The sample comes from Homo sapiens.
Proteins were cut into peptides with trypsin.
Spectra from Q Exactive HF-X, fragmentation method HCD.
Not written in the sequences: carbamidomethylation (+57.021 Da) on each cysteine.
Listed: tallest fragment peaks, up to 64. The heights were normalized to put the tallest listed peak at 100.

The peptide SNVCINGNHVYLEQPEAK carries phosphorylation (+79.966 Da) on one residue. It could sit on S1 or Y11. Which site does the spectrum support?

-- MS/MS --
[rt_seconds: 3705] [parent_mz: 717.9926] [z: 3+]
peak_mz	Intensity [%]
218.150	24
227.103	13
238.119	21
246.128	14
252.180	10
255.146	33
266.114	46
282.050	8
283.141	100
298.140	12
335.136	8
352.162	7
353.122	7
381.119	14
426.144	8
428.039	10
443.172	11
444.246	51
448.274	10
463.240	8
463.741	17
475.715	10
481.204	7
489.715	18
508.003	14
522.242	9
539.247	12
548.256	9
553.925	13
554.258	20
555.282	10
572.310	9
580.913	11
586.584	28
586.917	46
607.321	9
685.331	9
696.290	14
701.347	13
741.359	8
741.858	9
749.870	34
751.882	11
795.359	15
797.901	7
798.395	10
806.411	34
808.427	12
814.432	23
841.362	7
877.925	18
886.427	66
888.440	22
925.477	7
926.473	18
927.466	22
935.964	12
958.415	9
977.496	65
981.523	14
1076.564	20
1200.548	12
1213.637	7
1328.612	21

The residue carrying it is S1: S[Phospho]NVCINGNHVYLEQPEAK. Ion(s) y13++ at 749.870, y15++ at 886.427 and y8 at 977.496: match for S1, no match for Y11.

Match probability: 99%
Ions assigned:
y2 218.150
y4 444.246
y5 572.310
y6 701.347
y7 814.432
y8 977.496
y9 1076.564
y10++ 607.321
y13++ 749.870
y14++ 806.411
y15++ 886.427
y16++ 935.964
b2 282.050
b3 381.119
y5-NH3 555.282
y13-NH3++ 741.359
y14-NH3++ 797.901
b3-H3PO4 283.141
b4-H3PO4 443.172
b8-H3PO4 841.362
b9-H3PO4++ 489.715
b10-H3PO4++ 539.247
a3 353.122
precursor-H3PO4+++ 685.331
int(PE) 227.103
int(PEA) 298.140
y13-NH3++ 13C 741.858